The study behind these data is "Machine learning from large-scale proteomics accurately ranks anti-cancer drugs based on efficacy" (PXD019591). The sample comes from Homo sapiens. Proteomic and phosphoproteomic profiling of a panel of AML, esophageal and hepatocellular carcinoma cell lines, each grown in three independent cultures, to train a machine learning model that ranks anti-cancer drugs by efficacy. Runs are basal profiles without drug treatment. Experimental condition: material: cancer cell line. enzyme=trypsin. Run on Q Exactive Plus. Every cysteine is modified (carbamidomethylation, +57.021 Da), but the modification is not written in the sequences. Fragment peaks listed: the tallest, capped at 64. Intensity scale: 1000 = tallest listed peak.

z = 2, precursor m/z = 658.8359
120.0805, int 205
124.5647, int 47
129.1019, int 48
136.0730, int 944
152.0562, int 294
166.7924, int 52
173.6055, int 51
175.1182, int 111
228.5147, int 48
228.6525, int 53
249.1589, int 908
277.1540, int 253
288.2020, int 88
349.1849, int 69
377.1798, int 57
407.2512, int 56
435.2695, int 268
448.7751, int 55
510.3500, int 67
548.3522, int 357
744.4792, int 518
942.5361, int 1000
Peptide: YIES(+79.97)PVLFLR
P(correct): 0.99
PTMs: phosphorylation on S4; Formula: C60H94N13O18P; Explained intensity: 85%; Backbone bonds with an ion: 6 of 9; From protein: Tubulin--tyrosine ligase-like protein 12 (TTLL12, Q14166); Protein's organism: Homo sapiens
Matched peaks: 942.5361 y8-98 | 136.0730 Imm-Y | 249.1589 a2 | 744.4792 y6 | 548.3522 y4 | 435.2695 y3 | 277.1540 b2 | 120.0805 Imm-F | 175.1182 y1 | 288.2020 y2 | 407.2512 y7-98^2